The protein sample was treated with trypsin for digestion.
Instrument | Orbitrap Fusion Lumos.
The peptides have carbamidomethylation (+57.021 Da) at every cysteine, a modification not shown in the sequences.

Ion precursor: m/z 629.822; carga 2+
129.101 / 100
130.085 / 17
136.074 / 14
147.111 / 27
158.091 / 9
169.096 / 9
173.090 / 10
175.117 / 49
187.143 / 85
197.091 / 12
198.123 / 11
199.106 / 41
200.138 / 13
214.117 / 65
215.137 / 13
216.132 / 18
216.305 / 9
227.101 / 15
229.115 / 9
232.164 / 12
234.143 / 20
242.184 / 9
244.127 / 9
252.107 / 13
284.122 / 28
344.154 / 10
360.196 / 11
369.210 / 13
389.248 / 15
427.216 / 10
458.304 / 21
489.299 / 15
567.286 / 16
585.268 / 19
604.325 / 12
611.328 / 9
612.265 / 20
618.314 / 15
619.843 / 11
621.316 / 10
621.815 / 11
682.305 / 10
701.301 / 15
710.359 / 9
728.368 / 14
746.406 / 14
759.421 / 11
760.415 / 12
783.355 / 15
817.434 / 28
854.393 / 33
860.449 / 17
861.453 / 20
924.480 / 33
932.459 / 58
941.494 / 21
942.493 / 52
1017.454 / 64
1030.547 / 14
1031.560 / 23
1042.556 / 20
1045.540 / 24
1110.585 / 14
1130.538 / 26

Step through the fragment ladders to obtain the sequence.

The precursor ion (m/z 629.822, charge 2+) has a neutral mass of 1257.629 Da.

From a start of water plus a proton (19.018), the y ions read from the C-terminal end:
y1 175.117: +156.099 = R
y? 567.286: +392.169 = an open gap
y? 682.305: +115.019 = D
y? 783.355: +101.050 = T
y? 854.393: +71.038 = A
y? 1017.454: +163.061 = Y
y? 1130.538: +113.084 = L/I
Step from the last y ion to MH+: 128.10 = K

Sequence with mass gaps: KLYATD[392.169 Da]R. L = Leu or Ile.

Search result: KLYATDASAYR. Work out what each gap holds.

The gap of 392.169 is ASAY, calculated 392.170.
The whole peptide comes to 1257.635 Da, against 1257.629 measured.

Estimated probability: 99%
Ion assignments:
136.074	imm. Y
158.091	y1-NH3+
175.117	y1+
242.184	b2+
567.286	y5+
682.305	y6+
783.355	y7+
854.393	y8+
1017.454	y9+
1130.538	y10+